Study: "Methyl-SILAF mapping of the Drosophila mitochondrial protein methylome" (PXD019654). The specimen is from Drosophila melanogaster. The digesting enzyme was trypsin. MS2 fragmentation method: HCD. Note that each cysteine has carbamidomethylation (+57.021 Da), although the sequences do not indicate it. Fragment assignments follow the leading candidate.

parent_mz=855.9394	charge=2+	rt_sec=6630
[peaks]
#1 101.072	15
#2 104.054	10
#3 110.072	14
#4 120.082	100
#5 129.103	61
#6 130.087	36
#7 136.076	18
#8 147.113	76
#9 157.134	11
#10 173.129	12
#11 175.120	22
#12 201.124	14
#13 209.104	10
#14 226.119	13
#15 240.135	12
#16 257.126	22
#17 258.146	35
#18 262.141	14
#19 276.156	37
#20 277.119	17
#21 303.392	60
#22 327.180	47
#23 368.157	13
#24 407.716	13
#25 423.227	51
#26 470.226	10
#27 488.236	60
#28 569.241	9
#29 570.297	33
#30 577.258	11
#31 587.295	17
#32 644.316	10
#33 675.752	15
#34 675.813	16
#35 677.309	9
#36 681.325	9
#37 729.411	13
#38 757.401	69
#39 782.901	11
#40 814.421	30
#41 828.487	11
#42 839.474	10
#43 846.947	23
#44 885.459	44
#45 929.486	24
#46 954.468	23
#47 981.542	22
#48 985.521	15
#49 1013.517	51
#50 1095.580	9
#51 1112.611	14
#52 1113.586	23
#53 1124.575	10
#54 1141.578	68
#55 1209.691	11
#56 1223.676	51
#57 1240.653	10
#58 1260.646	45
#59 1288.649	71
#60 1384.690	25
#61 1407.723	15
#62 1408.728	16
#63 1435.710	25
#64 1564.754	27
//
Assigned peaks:
* 147.113 = y1 +K
* 276.156 = y2 +E
* 423.227 = y3 +F
* 570.297 = y4 +F
* 954.468 = y8
* 1124.575 = y10 +GI
* 1384.690 = y12 +PY
* 327.180 = b3 +(+27.99)-AAR
* 587.295 = b5 +PY
* 644.316 = b6 +G
* 757.401 = b7 +I
* 814.421 = b8 +G
* 407.716 = b8++
* 885.459 = b9 +A
* 1013.517 = b10 +Q
* 1141.578 = b11 +Q
* 1288.649 = b12 +F
* 1435.710 = b13 +F
* 1564.754 = b14 +E
* 129.103 = y1-H2O
* 130.087 = y1-NH3
* 258.146 = y2-H2O
* 681.325 = y5-NH3
* 729.411 = a7
* 985.521 = a10
* 1113.586 = a11
* 1260.646 = a12
* 1407.723 = a13
* 257.126 = int. QQ
* 277.119 = int. FE
* 101.072 = imm Q
* 120.082 = imm F
* 136.076 = imm Y
* 1408.728 = a13 M+1
Potential peptides:
* (+27.99)-AARPYGIGAQQFFEK (0.65)
* anything else (0.35)
Measured neutral mass: 1709.864 Da